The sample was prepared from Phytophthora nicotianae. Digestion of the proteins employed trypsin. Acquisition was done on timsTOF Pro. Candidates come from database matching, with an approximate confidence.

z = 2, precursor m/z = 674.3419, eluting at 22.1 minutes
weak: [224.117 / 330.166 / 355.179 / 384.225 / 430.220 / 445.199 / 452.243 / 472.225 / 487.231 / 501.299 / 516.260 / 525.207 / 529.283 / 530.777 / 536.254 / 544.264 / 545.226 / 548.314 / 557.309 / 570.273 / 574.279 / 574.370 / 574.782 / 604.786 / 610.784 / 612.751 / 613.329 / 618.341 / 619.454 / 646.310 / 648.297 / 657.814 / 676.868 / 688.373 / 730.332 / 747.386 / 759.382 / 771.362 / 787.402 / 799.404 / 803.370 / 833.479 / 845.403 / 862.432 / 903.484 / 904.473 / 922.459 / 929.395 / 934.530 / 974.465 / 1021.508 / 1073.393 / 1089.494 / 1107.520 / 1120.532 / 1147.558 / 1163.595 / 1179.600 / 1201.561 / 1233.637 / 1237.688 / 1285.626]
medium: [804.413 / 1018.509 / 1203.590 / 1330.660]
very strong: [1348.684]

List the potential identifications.
SLEDVGEASEAIK, 0.99

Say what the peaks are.
m/z 330.166: b3
m/z 445.199: b4
m/z 452.243: y9^2
m/z 544.264: b5
m/z 574.279: y11^2
m/z 618.341: y6
m/z 730.332: b7
m/z 747.386: y7
m/z 804.413: y8
m/z 903.484: y9
m/z 1018.509: y10
m/z 1147.558: y11
m/z 1201.561: b12

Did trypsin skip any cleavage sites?
No missed cleavages.